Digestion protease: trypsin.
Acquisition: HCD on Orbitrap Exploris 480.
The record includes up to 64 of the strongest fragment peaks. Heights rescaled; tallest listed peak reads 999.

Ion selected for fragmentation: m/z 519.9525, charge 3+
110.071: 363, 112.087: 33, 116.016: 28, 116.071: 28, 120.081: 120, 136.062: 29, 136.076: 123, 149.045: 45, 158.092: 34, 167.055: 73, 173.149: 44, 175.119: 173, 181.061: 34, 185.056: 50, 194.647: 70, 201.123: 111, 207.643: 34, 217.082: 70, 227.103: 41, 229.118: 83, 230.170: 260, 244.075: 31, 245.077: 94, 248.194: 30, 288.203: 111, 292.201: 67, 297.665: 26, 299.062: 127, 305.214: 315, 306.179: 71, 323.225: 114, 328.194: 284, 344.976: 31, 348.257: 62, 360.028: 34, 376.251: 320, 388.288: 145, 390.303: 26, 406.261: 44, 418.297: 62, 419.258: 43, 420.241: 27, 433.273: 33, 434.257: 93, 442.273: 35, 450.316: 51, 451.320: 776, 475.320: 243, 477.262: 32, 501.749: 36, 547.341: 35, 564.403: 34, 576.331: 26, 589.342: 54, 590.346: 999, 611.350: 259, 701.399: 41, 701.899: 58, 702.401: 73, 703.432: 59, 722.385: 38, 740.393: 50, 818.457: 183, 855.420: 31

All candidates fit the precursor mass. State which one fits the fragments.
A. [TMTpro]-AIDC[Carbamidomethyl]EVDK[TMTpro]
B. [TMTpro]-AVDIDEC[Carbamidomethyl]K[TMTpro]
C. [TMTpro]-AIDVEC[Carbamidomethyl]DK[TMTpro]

It is B, [TMTpro]-AVDIDEC[Carbamidomethyl]K[TMTpro]. How many b and y ions match? 2 for A, 10 for B and 4 for C.

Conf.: near certain
Peak assignments:
- 201.123: int. DI-CO
- 217.082: int. DE-CO
- 229.118: int. DI
- 245.077: int. DE
- 297.665: y2-NH3++
- 305.214: whole tag
- 306.179: y2++
- 348.257: a1
- 376.251: b1
- 451.320: y1
- 475.320: b2
- 590.346: b3
- 611.350: y2
- 703.432: b4
- 722.385: y3-H2O
- 740.393: y3
- 818.457: b5
- 855.420: y4